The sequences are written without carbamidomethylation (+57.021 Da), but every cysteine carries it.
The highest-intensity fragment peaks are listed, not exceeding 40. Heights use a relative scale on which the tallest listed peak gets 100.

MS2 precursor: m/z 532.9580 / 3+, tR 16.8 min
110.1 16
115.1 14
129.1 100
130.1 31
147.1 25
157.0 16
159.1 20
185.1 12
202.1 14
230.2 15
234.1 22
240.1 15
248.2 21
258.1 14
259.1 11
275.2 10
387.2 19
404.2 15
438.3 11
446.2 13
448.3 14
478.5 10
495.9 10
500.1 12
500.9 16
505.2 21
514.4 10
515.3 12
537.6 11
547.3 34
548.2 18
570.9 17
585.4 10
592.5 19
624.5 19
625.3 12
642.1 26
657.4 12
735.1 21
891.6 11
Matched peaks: 110.1 is Imm-H | 129.1 is y1-H2O | 147.1 is y1 | 159.1 is Imm-W | 230.2 is y2-H2O | 248.2 is y2 | 448.3 is y4 | 478.5 is y8++ | 514.4 is b5 | 570.9 is y10++ | 585.4 is y5 | 642.1 is y12++ or b6 | 735.1 is y13++
Best hit: KWAAGQNKQHSITK
Posterior probability: 0.99
Modified residues: none
Monoisotopic mass: 1595.8532 Da
Error: -0.7 ppm
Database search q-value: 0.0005
Source protein: Endothelial differentiation-related factor 1 (Edf1, Q9JMG1)
Location: 43-56
Organism: Mus musculus
Precursor neutral mass: 1595.852 Da
Stretches of unproven order: W2-A4, N7-Q9, S11-I12

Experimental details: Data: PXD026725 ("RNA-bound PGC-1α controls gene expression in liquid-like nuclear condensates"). Sample species: Mus musculus. Digestion protease: trypsin. Fragments were measured at unit resolution, so match them within 0.5 m/z.